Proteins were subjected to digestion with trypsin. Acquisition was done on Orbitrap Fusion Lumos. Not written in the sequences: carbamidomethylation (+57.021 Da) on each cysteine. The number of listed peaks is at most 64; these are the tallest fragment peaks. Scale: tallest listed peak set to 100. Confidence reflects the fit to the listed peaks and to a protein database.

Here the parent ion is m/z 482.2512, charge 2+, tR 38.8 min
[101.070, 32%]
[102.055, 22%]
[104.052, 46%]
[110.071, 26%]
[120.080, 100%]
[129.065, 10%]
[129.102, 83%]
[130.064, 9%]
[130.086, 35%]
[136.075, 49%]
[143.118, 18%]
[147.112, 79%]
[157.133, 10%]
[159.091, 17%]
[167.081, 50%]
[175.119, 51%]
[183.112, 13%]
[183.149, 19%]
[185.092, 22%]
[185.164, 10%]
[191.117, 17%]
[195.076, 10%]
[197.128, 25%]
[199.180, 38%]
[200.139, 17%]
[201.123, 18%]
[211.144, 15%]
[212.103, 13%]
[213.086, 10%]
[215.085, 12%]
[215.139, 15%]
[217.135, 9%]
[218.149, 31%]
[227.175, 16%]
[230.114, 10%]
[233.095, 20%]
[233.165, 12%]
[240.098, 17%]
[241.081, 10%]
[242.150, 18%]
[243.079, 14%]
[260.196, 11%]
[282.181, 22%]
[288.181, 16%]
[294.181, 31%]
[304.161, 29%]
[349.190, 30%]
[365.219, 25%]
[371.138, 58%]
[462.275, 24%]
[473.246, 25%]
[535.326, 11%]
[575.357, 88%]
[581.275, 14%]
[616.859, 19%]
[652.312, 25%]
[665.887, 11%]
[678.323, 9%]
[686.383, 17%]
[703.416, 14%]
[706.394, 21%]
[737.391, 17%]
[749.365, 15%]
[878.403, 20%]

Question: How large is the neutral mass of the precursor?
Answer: M = (m/z − 1.00728) × 2 = 962.488 Da.

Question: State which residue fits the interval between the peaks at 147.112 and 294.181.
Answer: The step is 147.069; phenylalanine (F) has residue mass 147.068 and matches it.

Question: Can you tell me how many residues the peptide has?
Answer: 8 amino acid residues.

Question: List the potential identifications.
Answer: QEMPLAFK
Estimated confidence: 99%

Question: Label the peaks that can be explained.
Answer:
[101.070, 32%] a1
[102.055, 22%] E immonium
[104.052, 46%] M immonium
[110.071, 26%] ?
[120.080, 100%] F immonium
[129.065, 10%] ?
[129.102, 83%] y1-H2O
[130.064, 9%] ?
[130.086, 35%] y1-NH3
[136.075, 49%] ?
[143.118, 18%] ?
[147.112, 79%] y1
[157.133, 10%] ?
[159.091, 17%] ?
[167.081, 50%] ?
[175.119, 51%] ?
[183.112, 13%] ?
[183.149, 19%] ?
[185.092, 22%] ?
[185.164, 10%] ?
[191.117, 17%] ?
[195.076, 10%] ?
[197.128, 25%] ?
[199.180, 38%] ?
[200.139, 17%] ?
[201.123, 18%] ?
[211.144, 15%] ?
[212.103, 13%] ?
[213.086, 10%] ?
[215.085, 12%] ?
[215.139, 15%] ?
[217.135, 9%] ?
[218.149, 31%] ?
[227.175, 16%] ?
[230.114, 10%] a2
[233.095, 20%] ?
[233.165, 12%] ?
[240.098, 17%] b2-H2O
[241.081, 10%] b2-NH3
[242.150, 18%] ?
[243.079, 14%] ?
[260.196, 11%] ?
[282.181, 22%] int(PLA)
[288.181, 16%] y5^2+
[294.181, 31%] y2
[304.161, 29%] ?
[349.190, 30%] ?
[365.219, 25%] y3
[371.138, 58%] b3-H2O
[462.275, 24%] ?
[473.246, 25%] p-H2O^2+
[535.326, 11%] ?
[575.357, 88%] y5
[581.275, 14%] b5-H2O
[616.859, 19%] ?
[652.312, 25%] b6-H2O
[665.887, 11%] ?
[678.323, 9%] ?
[686.383, 17%] ?
[703.416, 14%] ?
[706.394, 21%] y6
[737.391, 17%] ?
[749.365, 15%] ?
[878.403, 20%] ?